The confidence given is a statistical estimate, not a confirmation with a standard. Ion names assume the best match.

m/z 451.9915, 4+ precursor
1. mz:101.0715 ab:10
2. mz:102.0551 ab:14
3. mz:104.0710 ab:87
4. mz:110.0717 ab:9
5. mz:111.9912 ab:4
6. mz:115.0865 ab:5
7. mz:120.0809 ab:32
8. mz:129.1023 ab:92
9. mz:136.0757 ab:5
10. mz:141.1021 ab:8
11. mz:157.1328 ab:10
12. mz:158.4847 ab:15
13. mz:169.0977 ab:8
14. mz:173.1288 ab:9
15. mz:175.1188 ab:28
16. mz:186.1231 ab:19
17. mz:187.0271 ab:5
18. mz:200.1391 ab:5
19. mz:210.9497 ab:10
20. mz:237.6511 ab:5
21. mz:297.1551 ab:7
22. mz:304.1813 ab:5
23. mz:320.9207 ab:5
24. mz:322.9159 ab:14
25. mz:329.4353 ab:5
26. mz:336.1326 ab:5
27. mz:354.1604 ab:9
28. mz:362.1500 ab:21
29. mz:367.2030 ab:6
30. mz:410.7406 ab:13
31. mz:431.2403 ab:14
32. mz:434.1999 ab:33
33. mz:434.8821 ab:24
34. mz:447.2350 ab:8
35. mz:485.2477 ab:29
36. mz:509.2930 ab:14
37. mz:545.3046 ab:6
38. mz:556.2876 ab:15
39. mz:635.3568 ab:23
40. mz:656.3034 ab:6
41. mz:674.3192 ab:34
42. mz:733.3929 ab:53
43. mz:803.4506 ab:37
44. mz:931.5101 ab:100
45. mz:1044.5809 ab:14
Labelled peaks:
mz,ion
101.07,imm(Q)
102.06,imm(E)
110.07,imm(H)
175.12,y1
297.16,internal PAQ
431.24,y3
635.36,b5
656.30,y6-H2O
674.32,y6
803.45,b7
931.51,b8
Candidates: {"RLDHLPAQLSGGEQQR": "very likely, 90%"}
Elemental formula: C75H125N27O25 | Monoisotopic mass: 1803.9340 Da | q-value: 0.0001 | Protein match: Uncharacterized ABC transporter ATP-binding protein YbbA (ybbA, P0A9T9) | Protein's organism: Escherichia coli | Precursor neutral mass: 1803.937 Da | Order not fixed by the main ion series: R1-L5, P6-A7, L9-S10, G11-E13

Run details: Source species: Escherichia coli. The sample: strain: chi1488 (minicell-producing); material: minicells (cell poles); extract: anti-GFP pull-down of MS2-GFP-bound RNA, on-bead tryptic digest. Digestion enzyme: trypsin. The instrument in this experiment was Q Exactive Plus. The peak lists were processed by MaxQuant, which moves fragments of known charge to their 1+ m/z.